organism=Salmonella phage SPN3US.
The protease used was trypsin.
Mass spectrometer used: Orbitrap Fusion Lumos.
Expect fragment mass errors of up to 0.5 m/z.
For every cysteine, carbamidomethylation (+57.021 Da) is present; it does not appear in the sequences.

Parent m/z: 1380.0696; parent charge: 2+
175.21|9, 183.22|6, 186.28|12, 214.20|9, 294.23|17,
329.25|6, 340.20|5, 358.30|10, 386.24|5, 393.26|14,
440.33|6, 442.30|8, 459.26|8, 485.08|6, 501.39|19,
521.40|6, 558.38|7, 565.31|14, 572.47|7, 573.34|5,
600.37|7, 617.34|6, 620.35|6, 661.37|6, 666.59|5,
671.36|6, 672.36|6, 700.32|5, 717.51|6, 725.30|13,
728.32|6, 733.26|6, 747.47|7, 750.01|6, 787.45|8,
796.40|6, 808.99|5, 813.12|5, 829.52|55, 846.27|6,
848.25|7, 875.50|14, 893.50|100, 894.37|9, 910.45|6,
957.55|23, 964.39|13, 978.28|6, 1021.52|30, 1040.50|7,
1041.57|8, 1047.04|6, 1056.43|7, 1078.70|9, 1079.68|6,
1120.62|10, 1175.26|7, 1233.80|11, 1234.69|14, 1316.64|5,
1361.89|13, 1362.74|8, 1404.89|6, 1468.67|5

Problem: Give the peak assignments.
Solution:
186.28 a2
214.20 b2
294.23 y2
340.20 b4-H2O
358.30 b4
393.26 y3
565.31 y5
620.35 b6
725.30 y6
796.40 y7
875.50 y8-H2O
893.50 y8
894.37 y8 isotope
964.39 y9
1021.52 y10
1120.62 y11
1468.67 y15

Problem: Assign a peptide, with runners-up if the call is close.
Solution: NVGSFDNNDDNVGSGM[+15.9949]VGAPACGDVM[+15.9949]K (0.99)